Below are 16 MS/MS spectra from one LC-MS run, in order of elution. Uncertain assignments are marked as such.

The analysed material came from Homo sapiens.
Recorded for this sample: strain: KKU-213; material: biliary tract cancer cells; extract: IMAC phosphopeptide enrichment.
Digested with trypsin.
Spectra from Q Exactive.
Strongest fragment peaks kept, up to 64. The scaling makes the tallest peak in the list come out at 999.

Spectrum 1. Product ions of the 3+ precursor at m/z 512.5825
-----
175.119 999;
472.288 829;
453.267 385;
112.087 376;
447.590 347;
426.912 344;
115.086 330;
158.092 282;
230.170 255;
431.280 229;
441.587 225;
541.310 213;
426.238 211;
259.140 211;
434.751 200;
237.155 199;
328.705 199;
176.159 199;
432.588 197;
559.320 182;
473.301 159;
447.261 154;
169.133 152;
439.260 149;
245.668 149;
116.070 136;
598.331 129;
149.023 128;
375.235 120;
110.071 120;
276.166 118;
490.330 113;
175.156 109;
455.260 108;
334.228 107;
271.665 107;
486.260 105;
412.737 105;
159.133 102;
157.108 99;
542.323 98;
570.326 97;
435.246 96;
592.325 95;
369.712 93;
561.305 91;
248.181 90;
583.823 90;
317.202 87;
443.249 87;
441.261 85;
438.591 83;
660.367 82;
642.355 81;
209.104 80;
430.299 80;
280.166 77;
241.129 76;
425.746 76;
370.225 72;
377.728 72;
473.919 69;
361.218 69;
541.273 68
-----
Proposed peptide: [TMT6plex]-SRS[Phospho]RTS[Phospho]PVTR
ID confidence: tentative
Also possible: [TMT6plex]-SRS[Phospho]RT[Phospho]SPVTR - tentative
The fragments leave the site open.
From protein: Serine/arginine repetitive matrix protein 2 (SRRM2, Q9UQ35)
Annotation for the first candidate:
112.087  immonium R-NH3
157.108  y1-H2O
158.092  y1-NH3
175.119  y1
230.170  intact tag
237.155  b2^2+
259.140  y2-NH3
271.665  b3-H3PO4^2+
276.166  y2
317.202  b1
375.235  y3
455.260  y4-NH3
472.288  y4
473.301  b2
541.310  y5-H3PO4
542.323  b3-H3PO4
642.355  y6-H3PO4

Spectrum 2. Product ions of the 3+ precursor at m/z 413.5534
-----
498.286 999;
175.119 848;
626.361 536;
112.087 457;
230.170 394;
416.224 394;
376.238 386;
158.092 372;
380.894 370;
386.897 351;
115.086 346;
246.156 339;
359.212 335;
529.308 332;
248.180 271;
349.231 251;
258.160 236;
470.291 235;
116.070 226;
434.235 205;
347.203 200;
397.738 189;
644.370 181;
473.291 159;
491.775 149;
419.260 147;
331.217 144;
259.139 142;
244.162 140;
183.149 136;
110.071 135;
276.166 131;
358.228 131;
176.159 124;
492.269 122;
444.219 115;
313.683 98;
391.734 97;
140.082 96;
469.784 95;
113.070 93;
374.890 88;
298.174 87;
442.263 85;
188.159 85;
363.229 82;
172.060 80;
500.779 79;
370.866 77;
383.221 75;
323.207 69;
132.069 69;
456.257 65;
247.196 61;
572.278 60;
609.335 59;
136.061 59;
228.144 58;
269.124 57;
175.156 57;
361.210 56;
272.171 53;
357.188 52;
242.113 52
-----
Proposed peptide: [TMT6plex]-ERPLS[Phospho]ATR
ID confidence: confident
Modifications: a TMT 6/10/11-plex tag on the N-terminus and phosphorylation on S5
Precursor error: +0.1 ppm
From protein: Katanin-interacting protein (KATNIP, O60303)
Order taken from the database: P3-L4
Annotation:
112.087  immonium R-NH3
158.092  y1-NH3
175.119  y1
230.170  intact tag
258.160  b2^2+
259.139  y2-NH3
276.166  y2
298.174  b3-NH3^2+
313.683  y6-H3PO4^2+
331.217  a1
347.203  y3
359.212  b1
363.229  b4^2+
380.894  precursor-H3PO4^3+
391.734  y7-H3PO4^2+
397.738  b5-H3PO4^2+
416.224  y4-H3PO4
498.286  b2-NH3
529.308  y5-H3PO4
626.361  y6-H3PO4

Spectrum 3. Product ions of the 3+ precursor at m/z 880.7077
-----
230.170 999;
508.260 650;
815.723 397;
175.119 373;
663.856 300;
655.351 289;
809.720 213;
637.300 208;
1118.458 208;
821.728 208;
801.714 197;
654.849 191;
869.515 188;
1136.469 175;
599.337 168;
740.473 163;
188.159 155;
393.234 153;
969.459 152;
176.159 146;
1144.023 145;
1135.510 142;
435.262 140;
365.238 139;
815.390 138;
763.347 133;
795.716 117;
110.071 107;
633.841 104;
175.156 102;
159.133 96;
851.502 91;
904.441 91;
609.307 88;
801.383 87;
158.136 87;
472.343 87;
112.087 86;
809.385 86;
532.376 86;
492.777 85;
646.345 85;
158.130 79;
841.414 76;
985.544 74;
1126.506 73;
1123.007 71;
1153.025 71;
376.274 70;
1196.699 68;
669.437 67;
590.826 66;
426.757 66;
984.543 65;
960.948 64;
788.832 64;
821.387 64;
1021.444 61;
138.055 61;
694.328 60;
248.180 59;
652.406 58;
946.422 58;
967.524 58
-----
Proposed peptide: [TMT6plex]-YDEGS[Phospho]GGS[Phospho]GDEGRDEAHK[TMT6plex]R
ID confidence: confident
Modifications: a TMT 6/10/11-plex tag on the N-terminus, phosphorylation on S5, phosphorylation on S8 and a TMT 6/10/11-plex tag on K18
Precursor error: -1.6 ppm
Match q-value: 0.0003
From protein: ATP-dependent DNA helicase Q5 (RECQL5, O94762)
Order taken from the database: S5-D10, G12-R13
Annotation:
110.071  immonium H
112.087  immonium R-NH3
175.119  y1
230.170  intact tag
365.238  a1
393.234  b1
435.262  y5^2+
492.777  y6^2+
508.260  b2
532.376  y2
590.826  y8-NH3^2+
599.337  y8^2+
609.307  a3
637.300  b3
652.406  y3-NH3
654.849  y9-H2O^2+
655.351  y9-NH3^2+
663.856  y9^2+
669.437  y3
694.328  b4
740.473  y4
763.347  b5-H3PO4
841.414  y14-H3PO4^2+
851.502  y5-H2O
869.515  y5
967.524  y6-NH3
984.543  y6
985.544  y6 13C

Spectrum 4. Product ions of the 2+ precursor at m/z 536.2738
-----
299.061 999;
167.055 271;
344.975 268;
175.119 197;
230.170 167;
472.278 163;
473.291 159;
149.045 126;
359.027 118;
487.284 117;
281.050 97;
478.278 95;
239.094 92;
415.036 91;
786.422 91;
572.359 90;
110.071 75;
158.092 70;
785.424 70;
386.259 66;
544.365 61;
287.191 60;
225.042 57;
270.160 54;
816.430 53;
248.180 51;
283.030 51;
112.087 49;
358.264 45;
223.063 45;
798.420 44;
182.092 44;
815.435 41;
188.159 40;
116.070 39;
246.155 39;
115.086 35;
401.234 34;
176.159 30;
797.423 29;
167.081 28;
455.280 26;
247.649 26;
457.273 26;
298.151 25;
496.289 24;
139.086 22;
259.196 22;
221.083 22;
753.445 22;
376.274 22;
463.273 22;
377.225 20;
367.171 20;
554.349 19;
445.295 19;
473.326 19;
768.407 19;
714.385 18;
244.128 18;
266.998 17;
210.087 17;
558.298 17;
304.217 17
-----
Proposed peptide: [TMT6plex]-GVSVS[Phospho]SAR
ID confidence: fairly confident
Also possible: [TMT6plex]-GVSVSS[Phospho]AR - doubtful
The fragments leave the site open.
Modifications: a TMT 6/10/11-plex tag on the N-terminus and phosphorylation on S5
Precursor error: +0.6 ppm
From protein: Keratin, type I cytoskeletal 19 (KRT19, P08727)
Order taken from the database: S5-S6
Annotation for the first candidate:
112.087  immonium R-NH3
158.092  y1-NH3
175.119  y1
230.170  intact tag
246.155  y2
259.196  a1
287.191  b1
358.264  a2
386.259  b2
445.295  a3
455.280  b3-H2O
473.291  b3
487.284  precursor-H3PO4^2+
544.365  a4
554.349  b4-H2O
572.359  b4

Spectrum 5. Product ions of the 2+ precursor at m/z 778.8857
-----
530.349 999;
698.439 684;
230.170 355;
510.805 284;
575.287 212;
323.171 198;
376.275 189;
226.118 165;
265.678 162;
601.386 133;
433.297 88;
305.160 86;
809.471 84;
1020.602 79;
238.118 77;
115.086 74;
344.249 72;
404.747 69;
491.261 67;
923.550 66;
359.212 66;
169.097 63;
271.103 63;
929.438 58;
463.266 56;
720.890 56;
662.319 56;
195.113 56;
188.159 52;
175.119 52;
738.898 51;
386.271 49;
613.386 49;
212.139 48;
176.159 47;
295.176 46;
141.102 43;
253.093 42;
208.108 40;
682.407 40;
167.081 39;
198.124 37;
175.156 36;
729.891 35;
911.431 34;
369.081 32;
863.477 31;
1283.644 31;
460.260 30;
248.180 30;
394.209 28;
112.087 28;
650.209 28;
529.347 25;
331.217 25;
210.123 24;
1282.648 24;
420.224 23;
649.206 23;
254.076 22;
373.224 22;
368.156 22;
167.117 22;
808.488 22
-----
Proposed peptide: [TMT6plex]-ETDSPST[Phospho]PGK[TMT6plex]
ID confidence: fairly confident
Also possible: [TMT6plex]-ETDSPS[Phospho]TPGK[TMT6plex] - doubtful
The fragments leave the site open.
Modifications: a TMT 6/10/11-plex tag on the N-terminus, phosphorylation on T7 and a TMT 6/10/11-plex tag on K10
Precursor error: +2.0 ppm
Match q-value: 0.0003
From protein: Retinoic acid-induced protein 1 (RAI1, Q7Z5J4)
Order taken from the database: P5-T7
Annotation for the first candidate:
230.170  intact tag
331.217  a1
359.212  b1
376.275  y1
433.297  y2
460.260  b2
530.349  y3
575.287  b3
613.386  y4-H3PO4
662.319  b4
729.891  precursor-H3PO4^2+
929.438  b7-H3PO4

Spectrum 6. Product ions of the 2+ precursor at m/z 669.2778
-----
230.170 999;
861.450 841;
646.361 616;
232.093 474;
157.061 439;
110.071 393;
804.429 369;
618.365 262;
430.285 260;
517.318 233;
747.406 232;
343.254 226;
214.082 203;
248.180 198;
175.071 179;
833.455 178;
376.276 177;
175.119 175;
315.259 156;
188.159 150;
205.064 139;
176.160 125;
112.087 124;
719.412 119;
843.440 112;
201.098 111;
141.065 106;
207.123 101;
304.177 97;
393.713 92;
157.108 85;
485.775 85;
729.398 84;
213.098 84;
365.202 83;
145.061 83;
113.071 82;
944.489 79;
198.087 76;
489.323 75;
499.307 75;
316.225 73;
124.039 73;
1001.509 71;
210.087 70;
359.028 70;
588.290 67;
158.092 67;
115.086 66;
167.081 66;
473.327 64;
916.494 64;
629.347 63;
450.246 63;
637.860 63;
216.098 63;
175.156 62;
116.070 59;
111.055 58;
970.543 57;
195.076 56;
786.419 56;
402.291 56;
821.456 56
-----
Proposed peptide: [TMT6plex]-LSSETGGM[Oxidation]GS[Phospho]S
ID confidence: fairly confident
Also possible: [TMT6plex]-LSSETGGM[Oxidation]GSS[Phospho] - doubtful
The fragments leave the site open.
Modifications: a TMT 6/10/11-plex tag on the N-terminus, oxidation on M8 and phosphorylation on S10
Precursor error: -0.8 ppm
From protein: Poly(rC)-binding protein 2 (PCBP2, Q15366)
Order taken from the database: M8-S11
Annotation for the first candidate:
175.071  y2-H3PO4
198.087  internal TGG-H2O
216.098  internal TGG
230.170  intact tag
232.093  y3-H3PO4
315.259  a1
343.254  b1
402.291  a2
430.285  b2
489.323  a3
499.307  b3-H2O
517.318  b3
618.365  a4
646.361  b4
719.412  a5
729.398  b5-H2O
747.406  b5
786.419  b6-H2O
804.429  b6
833.455  a7
843.440  b7-H2O
861.450  b7
944.489  b8-CH4SO
1001.509  b9-CH4SO

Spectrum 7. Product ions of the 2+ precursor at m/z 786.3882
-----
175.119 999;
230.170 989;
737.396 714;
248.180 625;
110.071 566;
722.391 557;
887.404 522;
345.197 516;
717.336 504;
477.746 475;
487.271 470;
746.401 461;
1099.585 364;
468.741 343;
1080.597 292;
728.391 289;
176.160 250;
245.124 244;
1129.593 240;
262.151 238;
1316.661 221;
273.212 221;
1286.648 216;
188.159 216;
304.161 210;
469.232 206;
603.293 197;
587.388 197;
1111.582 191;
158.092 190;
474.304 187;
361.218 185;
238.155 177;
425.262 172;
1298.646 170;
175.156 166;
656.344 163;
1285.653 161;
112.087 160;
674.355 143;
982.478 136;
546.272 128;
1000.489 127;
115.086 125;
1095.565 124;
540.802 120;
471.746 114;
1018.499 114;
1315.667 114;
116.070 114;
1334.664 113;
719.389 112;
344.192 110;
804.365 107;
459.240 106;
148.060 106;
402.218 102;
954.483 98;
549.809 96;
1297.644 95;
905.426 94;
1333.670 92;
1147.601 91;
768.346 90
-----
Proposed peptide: [TMT6plex]-DGGSGNST[Phospho]IIVSR
ID confidence: fairly confident
Modifications: a TMT 6/10/11-plex tag on the N-terminus and phosphorylation on T8
Precursor error: +4.0 ppm
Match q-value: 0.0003
From protein: E3 ubiquitin-protein ligase HUWE1 (HUWE1, Q7Z6Z7)
Order taken from the database: none
Annotation:
112.087  immonium R-NH3
158.092  y1-NH3
175.119  y1
230.170  intact tag
245.124  y2-NH3
262.151  y2
344.192  y3-NH3
345.197  b1
361.218  y3
402.218  b2
459.240  b3
474.304  y4
546.272  b4
587.388  y5
603.293  b5
717.336  b6
737.396  precursor-H3PO4^2+
804.365  b7
887.404  b8-H3PO4
1000.489  b9-H3PO4
1129.593  y12-H3PO4

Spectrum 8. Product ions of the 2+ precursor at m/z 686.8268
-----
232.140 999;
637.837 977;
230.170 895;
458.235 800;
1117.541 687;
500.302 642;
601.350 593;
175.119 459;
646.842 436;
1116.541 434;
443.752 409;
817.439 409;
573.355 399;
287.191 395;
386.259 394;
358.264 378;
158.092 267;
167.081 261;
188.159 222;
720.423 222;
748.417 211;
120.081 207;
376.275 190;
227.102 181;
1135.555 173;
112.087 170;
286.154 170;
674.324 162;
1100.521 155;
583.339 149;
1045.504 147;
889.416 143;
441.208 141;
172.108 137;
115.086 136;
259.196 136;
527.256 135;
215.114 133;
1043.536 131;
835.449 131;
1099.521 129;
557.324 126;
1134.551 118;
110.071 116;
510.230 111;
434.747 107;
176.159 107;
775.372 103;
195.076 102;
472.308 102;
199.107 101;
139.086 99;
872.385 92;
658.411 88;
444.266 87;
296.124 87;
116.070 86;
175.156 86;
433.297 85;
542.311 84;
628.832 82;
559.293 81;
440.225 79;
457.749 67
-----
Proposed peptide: [TMT6plex]-GVNTFS[Phospho]PEGR
ID confidence: confident
Modifications: a TMT 6/10/11-plex tag on the N-terminus and phosphorylation on S6
Precursor error: +0.3 ppm
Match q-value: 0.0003
From protein: Proteasome subunit alpha type-5 (PSMA5, P28066)
Order taken from the database: P7-E8
Annotation:
112.087  immonium R-NH3
120.081  immonium F
158.092  y1-NH3
175.119  y1
199.107  internal PE-CO
215.114  y2-NH3
227.102  internal PE
230.170  intact tag
232.140  y2
259.196  a1
287.191  b1
358.264  a2
386.259  b2
440.225  y4-H2O
441.208  y4-NH3
458.235  y4
472.308  a3
500.302  b3
527.256  y5-H3PO4
573.355  a4
583.339  b4-H2O
601.350  b4
637.837  precursor-H3PO4^2+
674.324  y6-H3PO4
720.423  a5
748.417  b5
775.372  y7-H3PO4
817.439  b6-H3PO4
889.416  y8-H3PO4
1043.536  b8-H3PO4

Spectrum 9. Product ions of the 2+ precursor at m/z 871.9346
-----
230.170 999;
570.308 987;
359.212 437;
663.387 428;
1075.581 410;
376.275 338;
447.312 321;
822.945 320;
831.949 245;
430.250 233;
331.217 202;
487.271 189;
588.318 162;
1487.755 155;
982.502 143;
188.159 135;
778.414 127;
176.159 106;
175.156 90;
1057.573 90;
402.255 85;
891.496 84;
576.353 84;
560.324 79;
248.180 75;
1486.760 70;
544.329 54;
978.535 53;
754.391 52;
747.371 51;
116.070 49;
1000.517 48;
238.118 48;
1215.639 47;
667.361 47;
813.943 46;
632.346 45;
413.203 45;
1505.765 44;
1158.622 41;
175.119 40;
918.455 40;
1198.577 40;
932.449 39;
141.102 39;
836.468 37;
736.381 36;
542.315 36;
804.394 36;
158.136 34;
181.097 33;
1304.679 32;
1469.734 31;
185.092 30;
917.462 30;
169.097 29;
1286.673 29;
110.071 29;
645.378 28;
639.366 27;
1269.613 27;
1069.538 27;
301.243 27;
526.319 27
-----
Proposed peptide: [TMT6plex]-EAGT[Phospho]PSLDSEAK[TMT6plex]
ID confidence: fairly confident
Modifications: a TMT 6/10/11-plex tag on the N-terminus, phosphorylation on T4 and a TMT 6/10/11-plex tag on K12
Precursor error: +0.3 ppm
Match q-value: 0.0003
From protein: B-cell CLL/lymphoma 9-like protein (BCL9L, Q86UU0)
Order taken from the database: none
Annotation:
185.092  internal PS
230.170  intact tag
331.217  a1
359.212  b1
376.275  y1
402.255  a2
413.203  internal PSLD
430.250  b2
447.312  y2
487.271  b3
570.308  b4-H3PO4
576.353  y3
645.378  y4-H2O
663.387  y4
667.361  b5-H3PO4
754.391  b6-H3PO4
778.414  y5
822.945  precursor-H3PO4^2+
891.496  y6
978.535  y7
982.502  b8-H3PO4
1057.573  y8-H2O
1069.538  b9-H3PO4
1075.581  y8
1158.622  y9-H3PO4
1198.577  b10-H3PO4
1215.639  y10-H3PO4
1269.613  b11-H3PO4
1286.673  y11-H3PO4

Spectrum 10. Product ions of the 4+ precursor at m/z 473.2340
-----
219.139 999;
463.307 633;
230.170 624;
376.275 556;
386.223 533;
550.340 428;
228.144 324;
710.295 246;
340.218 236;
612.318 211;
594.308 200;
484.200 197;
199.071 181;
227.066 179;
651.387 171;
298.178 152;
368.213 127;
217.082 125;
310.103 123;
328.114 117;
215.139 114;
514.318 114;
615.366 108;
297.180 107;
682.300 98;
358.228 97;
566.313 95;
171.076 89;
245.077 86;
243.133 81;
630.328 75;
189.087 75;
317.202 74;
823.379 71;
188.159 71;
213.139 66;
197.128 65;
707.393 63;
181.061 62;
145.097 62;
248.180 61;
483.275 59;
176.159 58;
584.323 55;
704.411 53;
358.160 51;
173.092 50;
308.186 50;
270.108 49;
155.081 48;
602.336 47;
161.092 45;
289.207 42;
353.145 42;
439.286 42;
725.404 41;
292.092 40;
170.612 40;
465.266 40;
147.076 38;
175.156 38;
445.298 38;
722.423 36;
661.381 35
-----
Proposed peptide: [TMT6plex]-SS[Phospho]PELEDTATSSK[TMT6plex]
ID confidence: confident
Modifications: a TMT 6/10/11-plex tag on the N-terminus, phosphorylation on S2 and a TMT 6/10/11-plex tag on K13
Precursor error: -0.2 ppm
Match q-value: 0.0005
From protein: Proliferation marker protein Ki-67 (MKI67, P46013)
Order taken from the database: P3-E4, E6-T8
Annotation:
230.170  intact tag
289.207  a1
317.202  b1
358.160  internal LED
376.275  y1
386.223  b2-H3PO4
445.298  y2-H2O
463.307  y2
483.275  b3-H3PO4
484.200  b2
550.340  y3
612.318  b4-H3PO4
651.387  y4
682.300  a4
704.411  y5-H2O
710.295  b4
722.423  y5
725.404  b5-H3PO4
823.379  b5

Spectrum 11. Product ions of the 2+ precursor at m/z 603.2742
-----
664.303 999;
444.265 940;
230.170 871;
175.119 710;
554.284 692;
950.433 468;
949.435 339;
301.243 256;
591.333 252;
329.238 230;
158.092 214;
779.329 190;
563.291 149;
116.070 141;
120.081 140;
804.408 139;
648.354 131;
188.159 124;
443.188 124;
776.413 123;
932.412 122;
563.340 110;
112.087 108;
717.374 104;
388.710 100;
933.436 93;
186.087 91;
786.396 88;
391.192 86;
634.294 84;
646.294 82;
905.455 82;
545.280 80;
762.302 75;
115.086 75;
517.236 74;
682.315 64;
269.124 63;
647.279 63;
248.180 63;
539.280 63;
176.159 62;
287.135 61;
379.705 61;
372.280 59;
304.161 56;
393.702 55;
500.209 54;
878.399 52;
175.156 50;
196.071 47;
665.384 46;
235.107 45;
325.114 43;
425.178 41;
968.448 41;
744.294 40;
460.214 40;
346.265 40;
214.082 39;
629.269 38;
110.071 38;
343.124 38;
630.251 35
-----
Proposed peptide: [TMT6plex]-VDFGS[Phospho]SER
ID confidence: fairly confident
Also possible: [TMT6plex]-VDFGSS[Phospho]ER - doubtful
The fragments leave the site open.
Modifications: a TMT 6/10/11-plex tag on the N-terminus and phosphorylation on S5
Precursor error: +0.8 ppm
From protein: Rho GTPase-activating protein 27 (ARHGAP27, Q6ZUM4)
Order taken from the database: none
Annotation for the first candidate:
112.087  immonium R-NH3
120.081  immonium F
158.092  y1-NH3
175.119  y1
230.170  intact tag
287.135  y2-NH3
301.243  a1
304.161  y2
329.238  b1
391.192  y3
444.265  b2
460.214  y4-H3PO4
517.236  y5-H3PO4
554.284  precursor-H3PO4^2+
563.340  a3
591.333  b3
648.354  b4
664.303  y6-H3PO4
717.374  b5-H3PO4
779.329  y7-H3PO4
804.408  b6-H3PO4

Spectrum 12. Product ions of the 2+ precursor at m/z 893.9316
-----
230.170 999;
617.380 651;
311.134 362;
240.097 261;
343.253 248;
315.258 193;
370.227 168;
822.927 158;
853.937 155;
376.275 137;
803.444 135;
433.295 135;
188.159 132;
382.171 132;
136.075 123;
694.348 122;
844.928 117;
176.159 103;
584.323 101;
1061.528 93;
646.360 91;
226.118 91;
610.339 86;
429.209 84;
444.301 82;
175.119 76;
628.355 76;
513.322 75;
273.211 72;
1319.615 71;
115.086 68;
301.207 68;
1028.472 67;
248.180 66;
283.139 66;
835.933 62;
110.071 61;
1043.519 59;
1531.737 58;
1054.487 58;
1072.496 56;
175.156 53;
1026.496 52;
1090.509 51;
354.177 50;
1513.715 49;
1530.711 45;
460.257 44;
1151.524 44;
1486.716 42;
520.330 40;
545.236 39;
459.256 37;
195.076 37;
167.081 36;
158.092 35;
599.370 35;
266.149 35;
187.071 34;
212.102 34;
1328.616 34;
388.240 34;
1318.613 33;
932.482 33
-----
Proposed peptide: [TMT6plex]-LTS[Phospho]DEEGEPSGK[TMT6plex]
ID confidence: confident
Modifications: a TMT 6/10/11-plex tag on the N-terminus, phosphorylation on S3 and a TMT 6/10/11-plex tag on K12
Precursor error: +2.6 ppm
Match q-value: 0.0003
From protein: RNA polymerase-associated protein LEO1 (LEO1, Q8WVC0)
Order taken from the database: S3-D4, G7-E8
Annotation:
230.170  intact tag
315.258  a1
343.253  b1
376.275  y1
433.295  y2
444.301  b2
513.322  b3-H3PO4
520.330  y3
599.370  y4-H2O
617.380  y4
628.355  b4-H3PO4
803.444  y6
932.482  y7
1043.519  y8-H2O
1061.528  y8
1072.496  b8-H3PO4

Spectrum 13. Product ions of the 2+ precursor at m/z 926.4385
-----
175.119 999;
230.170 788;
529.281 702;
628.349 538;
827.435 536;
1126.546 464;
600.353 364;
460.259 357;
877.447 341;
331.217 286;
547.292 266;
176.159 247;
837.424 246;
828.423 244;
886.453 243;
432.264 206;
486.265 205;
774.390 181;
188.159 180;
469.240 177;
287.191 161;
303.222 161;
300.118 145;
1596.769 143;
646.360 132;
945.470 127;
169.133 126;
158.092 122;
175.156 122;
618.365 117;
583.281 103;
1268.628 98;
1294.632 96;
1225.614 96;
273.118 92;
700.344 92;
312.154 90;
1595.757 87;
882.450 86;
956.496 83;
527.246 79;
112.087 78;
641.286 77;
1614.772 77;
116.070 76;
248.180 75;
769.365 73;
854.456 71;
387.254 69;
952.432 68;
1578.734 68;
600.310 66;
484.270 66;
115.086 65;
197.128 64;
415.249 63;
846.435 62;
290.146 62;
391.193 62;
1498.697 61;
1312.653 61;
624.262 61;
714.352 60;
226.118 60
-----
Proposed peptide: [TMT6plex]-TES[Phospho]VPSDINNPVDR
ID confidence: fairly confident
Also possible: [TMT6plex]-TESVPS[Phospho]DINNPVDR - doubtful
The fragments leave the site open.
Modifications: a TMT 6/10/11-plex tag on the N-terminus and phosphorylation on S3
Precursor error: +0.6 ppm
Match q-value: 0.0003
From protein: Kinase suppressor of Ras 1 (KSR1, Q8IVT5)
Order taken from the database: P5-D7, P11-V12
Annotation for the first candidate:
112.087  immonium R-NH3
158.092  y1-NH3
169.133  internal VP-CO
175.119  y1
197.128  internal VP
230.170  intact tag
273.118  y2-NH3
290.146  y2
300.118  internal PSD
303.222  a1
312.154  internal PVD
331.217  b1
432.264  a2
460.259  b2
469.240  y4-NH3
486.265  y4
527.246  internal PSDIN
529.281  b3-H3PO4
583.281  y5-NH3
600.310  y5
628.349  b4-H3PO4
641.286  internal PSDINN
714.352  y6
827.435  y7
877.447  precursor-H3PO4^2+
1126.546  y10
1225.614  y11
1268.628  b10-H3PO4
1294.632  y12-H3PO4

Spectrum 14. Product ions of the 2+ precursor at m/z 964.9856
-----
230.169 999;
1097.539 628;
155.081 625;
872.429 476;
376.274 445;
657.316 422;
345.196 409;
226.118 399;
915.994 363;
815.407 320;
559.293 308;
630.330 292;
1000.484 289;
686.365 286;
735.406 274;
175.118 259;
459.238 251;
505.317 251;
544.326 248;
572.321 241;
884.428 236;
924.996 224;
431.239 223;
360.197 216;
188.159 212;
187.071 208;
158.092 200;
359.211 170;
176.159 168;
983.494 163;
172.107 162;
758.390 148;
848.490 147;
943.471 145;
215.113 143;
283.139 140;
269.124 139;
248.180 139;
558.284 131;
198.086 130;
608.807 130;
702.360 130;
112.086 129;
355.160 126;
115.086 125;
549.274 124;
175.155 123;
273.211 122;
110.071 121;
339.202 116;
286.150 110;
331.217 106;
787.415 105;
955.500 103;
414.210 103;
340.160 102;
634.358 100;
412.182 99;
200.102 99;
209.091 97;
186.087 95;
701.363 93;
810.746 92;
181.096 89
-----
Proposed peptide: [TMT6plex]-DNLNES[Phospho]VITEEK[TMT6plex]
ID confidence: confident
Modifications: a TMT 6/10/11-plex tag on the N-terminus, phosphorylation on S6 and a TMT 6/10/11-plex tag on K12
Precursor error: +1.1 ppm
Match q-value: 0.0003
From protein: Protein kintoun (DNAAF2, Q9NVR5)
Order taken from the database: S6-V7
Annotation:
230.169  intact tag
345.196  b1
376.274  y1
431.239  a2
459.238  b2
505.317  y2
544.326  a3
572.321  b3
630.330  y9-H3PO4^2+
634.358  y3
686.365  b4
735.406  y4
787.415  a5
815.407  b5
848.490  y5
884.428  b6-H3PO4
915.994  precursor-H3PO4^2+
983.494  b7-H3PO4

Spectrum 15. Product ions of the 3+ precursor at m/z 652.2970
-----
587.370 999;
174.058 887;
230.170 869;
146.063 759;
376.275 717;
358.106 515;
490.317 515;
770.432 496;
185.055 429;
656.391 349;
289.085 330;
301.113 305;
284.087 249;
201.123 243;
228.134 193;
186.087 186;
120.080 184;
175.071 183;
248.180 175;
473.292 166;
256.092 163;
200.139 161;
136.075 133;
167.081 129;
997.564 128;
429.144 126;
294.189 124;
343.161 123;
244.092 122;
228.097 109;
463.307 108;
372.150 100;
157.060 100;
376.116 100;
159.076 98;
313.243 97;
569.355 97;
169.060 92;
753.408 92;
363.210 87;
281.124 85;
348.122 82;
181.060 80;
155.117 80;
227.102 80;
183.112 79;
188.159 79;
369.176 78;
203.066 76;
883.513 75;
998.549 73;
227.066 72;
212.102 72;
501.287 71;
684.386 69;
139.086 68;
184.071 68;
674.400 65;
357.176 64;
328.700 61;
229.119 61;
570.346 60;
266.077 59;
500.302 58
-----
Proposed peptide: [Acetyl]-MDSAGQDINLNS[Phospho]PNK[TMT6plex]
ID confidence: confident
Modifications: acetylation on the N-terminus, phosphorylation on S12 and a TMT 6/10/11-plex tag on K15
Precursor error: -0.7 ppm
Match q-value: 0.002
From protein: Tumor protein D54 (TPD52L2, O43399)
Order taken from the database: A4-S12
Annotation:
146.063  a1
159.076  internal SA
174.058  b1
175.071  internal DS-CO
185.055  internal DS-H2O
186.087  internal GQ
200.139  internal IN-CO
201.123  internal DI-CO
203.066  internal DS
212.102  internal PN
228.134  internal IN
229.119  internal DI
230.170  intact tag
244.092  internal QD
289.085  b2
294.189  y3^2+
301.113  internal GQD
328.700  y4-H3PO4^2+
343.161  internal DIN
348.122  a3
357.176  internal QDI
358.106  b3-H2O
369.176  y4-NH3^2+
372.150  internal AGQD
376.116  b3
376.275  y1
429.144  b4-H2O
473.292  y2-NH3
490.317  y2
569.355  y3-H2O
570.346  y3-NH3
587.370  y3
656.391  y4-H3PO4
770.432  y5-H3PO4
883.513  y6-H3PO4
997.564  y7-H3PO4

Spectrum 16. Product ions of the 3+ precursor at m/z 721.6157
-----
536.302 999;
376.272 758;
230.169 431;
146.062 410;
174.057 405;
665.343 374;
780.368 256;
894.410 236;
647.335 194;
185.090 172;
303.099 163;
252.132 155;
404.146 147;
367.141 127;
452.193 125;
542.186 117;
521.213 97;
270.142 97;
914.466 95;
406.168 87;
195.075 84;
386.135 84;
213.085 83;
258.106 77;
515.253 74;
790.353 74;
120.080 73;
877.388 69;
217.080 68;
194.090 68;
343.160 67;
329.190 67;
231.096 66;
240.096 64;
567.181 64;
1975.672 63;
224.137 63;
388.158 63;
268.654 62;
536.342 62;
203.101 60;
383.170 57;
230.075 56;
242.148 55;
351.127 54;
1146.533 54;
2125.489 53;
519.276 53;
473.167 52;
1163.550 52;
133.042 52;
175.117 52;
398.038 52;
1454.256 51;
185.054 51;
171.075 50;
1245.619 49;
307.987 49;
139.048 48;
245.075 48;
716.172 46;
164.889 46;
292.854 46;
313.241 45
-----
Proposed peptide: [Acetyl]-METS[Phospho]SMLS[Phospho]SLNDEC[Carbamidomethyl]K[TMT6plex]
ID confidence: doubtful
Also possible: [Acetyl]-METSS[Phospho]MLS[Phospho]SLNDEC[Carbamidomethyl]K[TMT6plex] - doubtful; [Acetyl]-METS[Phospho]SMLSS[Phospho]LNDEC[Carbamidomethyl]K[TMT6plex] - doubtful; [Acetyl]-METSS[Phospho]MLSS[Phospho]LNDEC[Carbamidomethyl]K[TMT6plex] - doubtful
The fragments leave the site open.
Annotation for the first candidate:
133.042  immonium C(cam)
146.062  a1
174.057  b1
203.101  internal ET-CO
213.085  internal ET-H2O
217.080  internal DE-CO
230.075  internal ND
230.169  intact tag
231.096  internal ET
245.075  internal DE
268.654  y2^2+
303.099  b2
343.160  internal LND
376.272  y1
386.135  b3-H2O
404.146  b3
473.167  b4-H3PO4
519.276  y2-NH3
536.302  y2
647.335  y3-H2O
665.343  y3
780.368  y4
877.388  y5-NH3
894.410  y5
1163.550  y8-H3PO4